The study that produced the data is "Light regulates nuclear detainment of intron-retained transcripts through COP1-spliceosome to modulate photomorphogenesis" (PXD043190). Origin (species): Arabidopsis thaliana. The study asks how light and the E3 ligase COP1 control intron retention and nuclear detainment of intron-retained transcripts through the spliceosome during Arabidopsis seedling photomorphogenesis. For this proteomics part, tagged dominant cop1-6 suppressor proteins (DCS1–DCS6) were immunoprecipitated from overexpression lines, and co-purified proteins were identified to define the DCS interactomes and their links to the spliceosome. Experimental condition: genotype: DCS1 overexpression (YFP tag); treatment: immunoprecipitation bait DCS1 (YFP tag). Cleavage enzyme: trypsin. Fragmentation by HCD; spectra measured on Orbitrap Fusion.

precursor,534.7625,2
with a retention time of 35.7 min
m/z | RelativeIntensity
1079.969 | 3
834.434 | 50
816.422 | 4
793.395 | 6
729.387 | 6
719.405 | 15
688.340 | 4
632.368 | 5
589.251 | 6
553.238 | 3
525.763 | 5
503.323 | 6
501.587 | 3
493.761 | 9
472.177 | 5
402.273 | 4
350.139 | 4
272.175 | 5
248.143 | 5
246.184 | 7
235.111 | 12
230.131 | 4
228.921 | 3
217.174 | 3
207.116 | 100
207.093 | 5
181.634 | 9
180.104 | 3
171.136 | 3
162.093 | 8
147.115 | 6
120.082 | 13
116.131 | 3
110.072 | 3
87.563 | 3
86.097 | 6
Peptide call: SFDSETGVVK
Confidence in the match: near certain, 99%
Other contenders: none
Monoisotopic mass: 1067.5135 Da | Backbone bonds with an ion: 7 of 9 | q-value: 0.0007 | Observed mass: 1067.510 Da | Termini: one end was not made by the enzyme | Residues the ladder does not order: S1-F2, G7-V8
Fragment assignments: imm. F at 120.082 | y1+ at 147.115 | a2+ at 207.116 | b2+ at 235.111 | y2+ at 246.184 | b3+ at 350.139 | y4+ at 402.273 | y5+ at 503.323 | p-H2O++ at 525.763 | y6+ at 632.368 | y7+ at 719.405 | y8-H2O+ at 816.422 | y8+ at 834.434